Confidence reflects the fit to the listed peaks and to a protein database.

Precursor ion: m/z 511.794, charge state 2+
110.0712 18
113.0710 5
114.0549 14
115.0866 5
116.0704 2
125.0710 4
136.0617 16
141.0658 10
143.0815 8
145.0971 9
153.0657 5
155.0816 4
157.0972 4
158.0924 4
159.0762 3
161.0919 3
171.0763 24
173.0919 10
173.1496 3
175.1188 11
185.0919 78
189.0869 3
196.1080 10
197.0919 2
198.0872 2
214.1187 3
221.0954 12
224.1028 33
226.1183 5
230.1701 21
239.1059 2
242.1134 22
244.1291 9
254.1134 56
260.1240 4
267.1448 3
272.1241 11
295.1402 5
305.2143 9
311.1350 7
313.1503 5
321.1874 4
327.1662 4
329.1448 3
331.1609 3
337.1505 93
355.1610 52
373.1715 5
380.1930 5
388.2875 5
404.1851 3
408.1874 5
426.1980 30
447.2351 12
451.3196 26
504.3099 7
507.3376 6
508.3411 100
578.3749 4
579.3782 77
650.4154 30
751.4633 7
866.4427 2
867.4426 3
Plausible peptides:
#1 [Acetyl]-AASTAAGK[TMTpro], 0.99
Mods: acetylation on the N-terminus and a TMTpro tag on K8; Chemical formula: C37[13C]7H76N10[15N]2O15; Calculated monoisotopic mass: 1021.5729 Da; Backbone bonds with an ion: 7 of 7; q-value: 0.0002; Taxon: Homo sapiens; Precursor neutral mass: 1021.573 Da
Annotation: 508.3411 y2, 185.0919 b2, 579.3782 y3, 254.1134 b3-H2O, 355.1610 b4-H2O, 650.4154 y4, 426.1980 b5-H2O, 451.3196 y1, 171.0763 internal-ST-H2O, 242.1134 internal-AST-H2O, 114.0549 b1, 272.1241 b3, 141.0658 internal-AS-H2O, 173.0919 internal-TA, 305.2143 intact tag, 145.0971 internal-TA-CO, 244.1291 a3, 143.0815 internal-AA, 751.4633 y5, 115.0866 internal-AA-CO, 373.1715 b4, 157.0972 a2, 155.0816 internal-TA-H2O, 260.1240 internal-AST, 331.1609 internal-ASTA, 161.0919 internal-ST-CO, 189.0869 internal-ST, 159.0762 internal-AS

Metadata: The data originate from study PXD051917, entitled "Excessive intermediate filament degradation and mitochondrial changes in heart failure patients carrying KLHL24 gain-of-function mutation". The material is from Homo sapiens. Peptides were generated by digestion with trypsin. Acquisition details: instrument Orbitrap Exploris 480, fragmentation HCD.